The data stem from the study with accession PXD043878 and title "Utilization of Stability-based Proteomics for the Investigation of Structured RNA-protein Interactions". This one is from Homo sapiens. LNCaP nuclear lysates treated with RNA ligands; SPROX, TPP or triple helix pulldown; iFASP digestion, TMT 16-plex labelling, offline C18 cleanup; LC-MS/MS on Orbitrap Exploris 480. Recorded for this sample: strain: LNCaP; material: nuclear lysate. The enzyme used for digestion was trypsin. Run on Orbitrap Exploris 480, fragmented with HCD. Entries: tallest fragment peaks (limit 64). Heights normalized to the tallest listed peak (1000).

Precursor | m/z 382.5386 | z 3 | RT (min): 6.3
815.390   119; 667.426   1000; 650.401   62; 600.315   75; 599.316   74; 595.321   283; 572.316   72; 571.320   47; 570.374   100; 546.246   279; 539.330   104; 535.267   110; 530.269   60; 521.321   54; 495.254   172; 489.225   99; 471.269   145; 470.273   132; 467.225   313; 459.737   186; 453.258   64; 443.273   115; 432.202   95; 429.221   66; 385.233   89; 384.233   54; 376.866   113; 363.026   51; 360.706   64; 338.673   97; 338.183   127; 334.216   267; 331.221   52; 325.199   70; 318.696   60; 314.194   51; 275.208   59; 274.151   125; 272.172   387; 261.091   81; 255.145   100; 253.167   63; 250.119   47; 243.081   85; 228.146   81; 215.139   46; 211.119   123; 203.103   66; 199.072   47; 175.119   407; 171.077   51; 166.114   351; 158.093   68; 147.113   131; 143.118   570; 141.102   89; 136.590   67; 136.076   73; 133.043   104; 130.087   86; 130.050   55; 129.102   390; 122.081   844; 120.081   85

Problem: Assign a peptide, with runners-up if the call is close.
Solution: ARLEETDRR
Certainty: 0.99

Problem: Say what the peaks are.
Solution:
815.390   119 [b7]; 667.426   1000 [n/a]; 650.401   62 [n/a]; 600.315   75 [n/a]; 599.316   74 [b5]; 595.321   283 [n/a]; 572.316   72 [n/a]; 571.320   47 [a5]; 570.374   100 [n/a]; 546.246   279 [n/a]; 539.330   104 [n/a]; 535.267   110 [n/a]; 530.269   60 [y4-NH3]; 521.321   54 [n/a]; 495.254   172 [n/a]; 489.225   99 [n/a]; 471.269   145 [n/a]; 470.273   132 [b4]; 467.225   313 [n/a]; 459.737   186 [y7++]; 453.258   64 [n/a]; 443.273   115 [n/a]; 432.202   95 [n/a]; 429.221   66 [y3-NH3]; 385.233   89 [n/a]; 384.233   54 [n/a]; 376.866   113 [precursor-NH3+++]; 363.026   51 [n/a]; 360.706   64 [n/a]; 338.673   97 [y5++]; 338.183   127 [n/a]; 334.216   267 [n/a]; 331.221   52 [y2]; 325.199   70 [n/a]; 318.696   60 [n/a]; 314.194   51 [y2-NH3]; 275.208   59 [n/a]; 274.151   125 [y4++]; 272.172   387 [n/a]; 261.091   81 [n/a]; 255.145   100 [n/a]; 253.167   63 [n/a]; 250.119   47 [n/a]; 243.081   85 [n/a]; 228.146   81 [b2]; 215.139   46 [n/a]; 211.119   123 [b2-NH3]; 203.103   66 [n/a]; 199.072   47 [n/a]; 175.119   407 [y1]; 171.077   51 [n/a]; 166.114   351 [y2++]; 158.093   68 [y1-NH3]; 147.113   131 [n/a]; 143.118   570 [n/a]; 141.102   89 [n/a]; 136.590   67 [n/a]; 136.076   73 [n/a]; 133.043   104 [n/a]; 130.087   86 [n/a]; 130.050   55 [n/a]; 129.102   390 [n/a]; 122.081   844 [n/a]; 120.081   85 [n/a]